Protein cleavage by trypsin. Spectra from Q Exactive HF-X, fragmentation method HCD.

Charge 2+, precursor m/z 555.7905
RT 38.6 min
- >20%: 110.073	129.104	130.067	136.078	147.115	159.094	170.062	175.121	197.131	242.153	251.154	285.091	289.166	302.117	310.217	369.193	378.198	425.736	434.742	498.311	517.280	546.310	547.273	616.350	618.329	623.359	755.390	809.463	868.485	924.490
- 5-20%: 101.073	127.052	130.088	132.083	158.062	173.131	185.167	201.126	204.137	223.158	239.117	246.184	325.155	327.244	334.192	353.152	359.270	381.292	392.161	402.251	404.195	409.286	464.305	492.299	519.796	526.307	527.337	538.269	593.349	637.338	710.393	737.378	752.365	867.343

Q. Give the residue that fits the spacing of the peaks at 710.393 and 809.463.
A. The residue matching the gap of 99.070 is valine (V), residue mass 99.068.

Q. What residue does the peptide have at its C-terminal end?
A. Lysine (K).

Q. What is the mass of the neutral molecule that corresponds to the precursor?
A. 1109.566 Da, obtained as 2 × (m/z − 1.00728).

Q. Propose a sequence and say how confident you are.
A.
1. WDVSPHIEK | almost certain, 99%

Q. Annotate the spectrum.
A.
imm. H	110.073
y1-H2O	129.104
y1-NH3	130.088
y1	147.115
imm. W	159.094
b2	302.117
y4	526.307
precursor-NH3++	547.273
y5	623.359
y6	710.393
y7	809.463
y8	924.490
Further peaks fit a co-eluting peptide: AGILHTIDGGR (2+, m/z 555.31): y1 175.121, b3 242.153, y3 289.166, y4 404.195, b5 492.299, y5 517.280, b6 593.349, y6 618.329, y7 755.390